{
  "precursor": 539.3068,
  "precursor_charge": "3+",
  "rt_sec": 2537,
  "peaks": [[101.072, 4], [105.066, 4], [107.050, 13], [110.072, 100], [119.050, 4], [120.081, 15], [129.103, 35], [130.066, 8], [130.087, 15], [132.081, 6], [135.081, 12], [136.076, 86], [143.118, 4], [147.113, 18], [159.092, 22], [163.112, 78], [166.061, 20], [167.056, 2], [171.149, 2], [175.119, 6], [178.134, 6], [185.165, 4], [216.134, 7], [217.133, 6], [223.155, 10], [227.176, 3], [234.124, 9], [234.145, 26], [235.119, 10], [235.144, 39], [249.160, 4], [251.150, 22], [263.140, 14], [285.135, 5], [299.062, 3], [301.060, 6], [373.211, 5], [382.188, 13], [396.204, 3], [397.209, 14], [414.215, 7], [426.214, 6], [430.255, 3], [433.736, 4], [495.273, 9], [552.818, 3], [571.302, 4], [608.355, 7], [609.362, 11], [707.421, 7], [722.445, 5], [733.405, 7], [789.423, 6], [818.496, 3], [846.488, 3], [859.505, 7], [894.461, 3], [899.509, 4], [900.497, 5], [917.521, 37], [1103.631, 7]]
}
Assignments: H immonium (110.072) | F immonium (120.081) | y1-H2O (129.103) | y1-NH3 (130.087) | Y immonium (136.076) | y1 (147.113) | y2-H2O (216.134) | internal-IH-CO (223.155) | internal-LL (227.176) | y2 (234.145) | internal-HP (235.119) | a2 (235.144) | internal-IH (251.150) | b2 (263.140) | internal-FH (285.135) | internal-HPF (382.188) | y3 (397.209) | internal-YIH (414.215) | y7++ (430.255) | b4-H2O (495.273) | internal-PFHLL (608.355) | y5 (609.362) | internal-PFHLLV (707.421) | y6 (722.445) | y7 (859.505) | b7 (894.461) | y9 (1103.631)
Peptide candidates:
1) VYIHPFHLLVYSK: 0.99
Modifications: none
Theoretical neutral mass: 1614.8922 Da
Precursor error: +3.9 ppm
Intensity explained: 61%
Bond coverage: 8 of 12
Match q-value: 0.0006
Residues whose order the peaks leave open: V1-Y2, I3-H4, P5-F6, L9-V10

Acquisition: Source species: Equus caballus. Experimental condition: material: synovial fluid; extract: native (no depletion). Enzymatic digestion was performed using trypsin. Run on Q Exactive.